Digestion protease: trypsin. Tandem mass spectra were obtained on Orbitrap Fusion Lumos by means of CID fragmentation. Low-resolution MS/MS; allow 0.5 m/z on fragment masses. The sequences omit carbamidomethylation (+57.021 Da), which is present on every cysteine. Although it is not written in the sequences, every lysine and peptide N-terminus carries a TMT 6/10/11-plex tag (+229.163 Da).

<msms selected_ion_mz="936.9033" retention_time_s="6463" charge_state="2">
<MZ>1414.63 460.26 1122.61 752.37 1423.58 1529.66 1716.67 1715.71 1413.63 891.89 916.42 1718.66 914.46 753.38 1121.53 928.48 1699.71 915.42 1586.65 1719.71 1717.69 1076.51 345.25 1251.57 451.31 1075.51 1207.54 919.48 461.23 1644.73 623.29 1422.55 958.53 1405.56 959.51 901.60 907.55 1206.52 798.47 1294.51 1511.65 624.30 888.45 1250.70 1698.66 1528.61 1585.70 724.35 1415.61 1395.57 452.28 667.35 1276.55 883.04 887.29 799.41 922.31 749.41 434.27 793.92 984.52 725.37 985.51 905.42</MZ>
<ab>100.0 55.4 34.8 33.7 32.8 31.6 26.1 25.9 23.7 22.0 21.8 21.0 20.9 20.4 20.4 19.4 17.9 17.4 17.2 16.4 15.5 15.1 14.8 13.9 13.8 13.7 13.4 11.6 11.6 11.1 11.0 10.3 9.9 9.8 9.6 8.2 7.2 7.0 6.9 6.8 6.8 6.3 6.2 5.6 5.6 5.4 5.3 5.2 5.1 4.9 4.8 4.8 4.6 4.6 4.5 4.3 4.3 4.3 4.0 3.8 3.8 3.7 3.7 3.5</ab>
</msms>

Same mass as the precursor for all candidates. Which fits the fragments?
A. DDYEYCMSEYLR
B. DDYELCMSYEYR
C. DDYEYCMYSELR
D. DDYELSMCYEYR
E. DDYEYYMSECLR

Answer: A
Matches (b and y ions) = 18 for A, 9 for B, 16 for C, 10 for D and 12 for E.

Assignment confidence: 99%
Peak identities: 460.26 (b2), 752.37 (b4), 1413.63 (y10), 753.38 (b4 isotope), 1121.53 (y8), 915.42 (b5), 345.25 (b1), 451.31 (y3), 1075.51 (b6), 461.23 (b2 isotope), 623.29 (b3), 1422.55 (b9), 958.53 (y7), 1206.52 (b7), 798.47 (y6), 1511.65 (y11-NH3), 1250.70 (y9), 1698.66 (b11), 1528.61 (y11), 1585.70 (b10), 724.35 (a4), 1395.57 (y10-H2O), 452.28 (y3 isotope), 667.35 (y5), 1276.55 (b8-NH3), 887.29 (a5), 799.41 (y6 isotope), 434.27 (y3-NH3)